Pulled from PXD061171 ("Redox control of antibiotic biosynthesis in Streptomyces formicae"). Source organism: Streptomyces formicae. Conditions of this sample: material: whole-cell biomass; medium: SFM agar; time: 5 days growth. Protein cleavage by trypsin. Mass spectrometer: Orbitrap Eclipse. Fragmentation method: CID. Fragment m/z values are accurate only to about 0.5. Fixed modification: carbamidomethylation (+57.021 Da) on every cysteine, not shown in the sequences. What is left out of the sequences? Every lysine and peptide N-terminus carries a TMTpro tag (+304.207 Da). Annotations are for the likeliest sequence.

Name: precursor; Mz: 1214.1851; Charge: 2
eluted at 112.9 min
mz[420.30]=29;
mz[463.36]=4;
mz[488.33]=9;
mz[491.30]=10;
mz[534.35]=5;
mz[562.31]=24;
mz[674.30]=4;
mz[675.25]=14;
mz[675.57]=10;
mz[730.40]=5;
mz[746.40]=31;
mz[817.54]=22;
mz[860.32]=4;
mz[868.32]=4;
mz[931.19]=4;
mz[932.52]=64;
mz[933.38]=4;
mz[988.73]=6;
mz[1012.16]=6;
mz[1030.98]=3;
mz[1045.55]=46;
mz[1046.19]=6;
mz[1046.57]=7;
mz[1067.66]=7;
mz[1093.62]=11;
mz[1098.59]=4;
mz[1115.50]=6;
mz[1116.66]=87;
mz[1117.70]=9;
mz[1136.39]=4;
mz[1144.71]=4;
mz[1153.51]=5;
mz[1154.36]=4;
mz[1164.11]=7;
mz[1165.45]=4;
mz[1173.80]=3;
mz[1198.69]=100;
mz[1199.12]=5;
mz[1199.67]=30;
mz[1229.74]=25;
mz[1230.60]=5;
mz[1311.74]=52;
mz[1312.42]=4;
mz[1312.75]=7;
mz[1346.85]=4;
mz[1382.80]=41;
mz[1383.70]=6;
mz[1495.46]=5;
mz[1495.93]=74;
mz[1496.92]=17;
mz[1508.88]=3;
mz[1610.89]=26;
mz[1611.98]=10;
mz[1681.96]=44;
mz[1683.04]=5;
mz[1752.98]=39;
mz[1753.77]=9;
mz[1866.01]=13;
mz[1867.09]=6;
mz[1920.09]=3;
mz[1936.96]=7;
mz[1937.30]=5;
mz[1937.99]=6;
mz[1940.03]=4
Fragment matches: 420.30: b1, 463.36: a2, 488.33: y4, 491.30: b2, 534.35: a3, 562.31: b3, 675.25: b4, 730.40: y6, 746.40: b5, 817.54: b6, 932.52: b7, 933.38: b7 13C, 988.73: y8, 1045.55: b8, 1098.59: b9-H2O, 1116.66: b9, 1117.70: b9 13C, 1198.69: y10, 1229.74: b10, 1230.60: b10 13C, 1311.74: y11, 1382.80: y12, 1383.70: y12 13C, 1495.93: y13, 1496.92: y13 13C, 1610.89: y14, 1611.98: y14 13C, 1681.96: y15, 1683.04: y15 13C, 1752.98: y16, 1866.01: y17, 1867.09: y17 13C, 1920.09: y18-NH3, 1940.03: b16
Peptide call: DAALAADLALPIEELELTVR
Confidence: high
Modifications: only the fixed ones
Chemical formula: C102[13C]7H184N24[15N]2O35
Monoisotopic mass: 2426.3593 Da
Mass error: -1.5 ppm
Matched intensity: 82%
Backbone bonds with an ion: 13 of 19
Protein match: DNA-directed RNA polymerase subunit alpha (rpoA, A0A291QDG2)
Residues: 240-259
Species: Streptomyces formicae
Specificity: one end was not made by the enzyme